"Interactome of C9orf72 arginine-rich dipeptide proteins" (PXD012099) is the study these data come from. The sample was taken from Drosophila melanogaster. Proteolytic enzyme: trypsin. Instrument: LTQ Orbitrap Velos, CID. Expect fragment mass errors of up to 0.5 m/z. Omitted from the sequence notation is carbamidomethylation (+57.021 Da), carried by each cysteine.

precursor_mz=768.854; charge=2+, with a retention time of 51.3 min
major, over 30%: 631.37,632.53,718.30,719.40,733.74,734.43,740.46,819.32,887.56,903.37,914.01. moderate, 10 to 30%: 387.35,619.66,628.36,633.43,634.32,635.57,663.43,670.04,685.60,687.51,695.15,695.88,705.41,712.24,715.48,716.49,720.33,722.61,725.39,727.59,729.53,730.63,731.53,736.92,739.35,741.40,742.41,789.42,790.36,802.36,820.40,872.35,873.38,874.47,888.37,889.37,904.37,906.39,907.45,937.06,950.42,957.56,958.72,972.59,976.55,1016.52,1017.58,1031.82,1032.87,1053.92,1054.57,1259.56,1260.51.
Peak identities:
631.37: y5
718.30: y6
789.42: y7
903.37: y8
1016.52: y9
1259.56: y11
634.32: b5
819.32: b7
906.39: b8
802.36: b7-NH3
889.37: b8-NH3
719.40: y6 isotope
820.40: b7 isotope
904.37: y8 isotope
907.45: b8 isotope
1017.58: y9 isotope
1260.51: y11 isotope
Likeliest peptide: NYNELNASPFPDR [99%]
Modified residues: none; Elemental formula: C67H97N19O23; Theoretical neutral mass: 1535.7005 Da; Bonds covered: 6 of 12; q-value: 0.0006; From protein: PDZ and LIM domain protein Zasp (Zasp52, A1ZA47)